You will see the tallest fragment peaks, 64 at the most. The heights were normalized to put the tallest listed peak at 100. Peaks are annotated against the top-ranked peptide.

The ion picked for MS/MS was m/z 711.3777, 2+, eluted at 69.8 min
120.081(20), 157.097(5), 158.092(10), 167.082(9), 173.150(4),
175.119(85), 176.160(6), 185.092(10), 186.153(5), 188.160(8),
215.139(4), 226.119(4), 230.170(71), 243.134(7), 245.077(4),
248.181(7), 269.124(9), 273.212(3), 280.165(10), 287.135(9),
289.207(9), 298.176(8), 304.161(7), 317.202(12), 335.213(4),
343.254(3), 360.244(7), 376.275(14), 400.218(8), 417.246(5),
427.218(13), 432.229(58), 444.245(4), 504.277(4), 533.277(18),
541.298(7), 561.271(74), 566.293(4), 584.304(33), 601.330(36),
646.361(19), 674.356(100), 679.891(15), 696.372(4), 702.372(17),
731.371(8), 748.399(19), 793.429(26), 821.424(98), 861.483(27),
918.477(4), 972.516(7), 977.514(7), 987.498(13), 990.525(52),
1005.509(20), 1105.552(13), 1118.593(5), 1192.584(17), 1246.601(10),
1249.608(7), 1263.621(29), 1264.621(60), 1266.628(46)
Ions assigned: [(175.119, "y1"), (304.161, "y2"), (417.246, "y3"), (504.277, "y4"), (601.330, "y5"), (748.399, "y6"), (861.483, "y7"), (990.525, "y8"), (1105.552, "y9"), (317.202, "b1"), (432.229, "b2"), (561.271, "b3"), (674.356, "b4"), (821.424, "b5"), (918.477, "b6"), (1005.509, "b7"), (1118.593, "b8"), (158.092, "y1-NH3"), (287.135, "y2-NH3"), (400.218, "y3-NH3"), (584.304, "y5-NH3"), (731.371, "y6-NH3"), (972.516, "y8-H2O"), (987.498, "b7-H2O"), (289.207, "a1"), (533.277, "a3"), (646.361, "a4"), (793.429, "a5"), (977.514, "a7"), (702.372, "prec-H2O^2+"), (157.097, "internal-PS-CO"), (167.082, "internal-PS-H2O"), (185.092, "internal-PS"), (215.139, "internal-EL-CO"), (243.134, "internal-EL"), (245.077, "internal-DE"), (280.165, "internal-PSL-H2O"), (298.176, "internal-PSL"), (427.218, "internal-PSLE"), (120.081, "F immonium"), (230.170, "tag ion")]
Call: (tmt)-SDELFPSLER
Certainty: firm
Error: +0.5 ppm | Intensity explained: 78% | Bonds covered: 9 of 9 | Protein match: GH10876p (DNaseII, Q7JYM9) | Residues: 200-209 | Taxon: Drosophila melanogaster | Observed mass: 1420.741 Da | Stretches of unproven order: none

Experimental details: The sample was sourced from Drosophila melanogaster. Sample details: run type: fraction series; strain: w1118; material: thorax (skeletal muscle), male; mixed conditions: age 1 week and 8 weeks; fraction: 11. The sample was digested using trypsin. MS instrument: Orbitrap Fusion | fragmentation: HCD.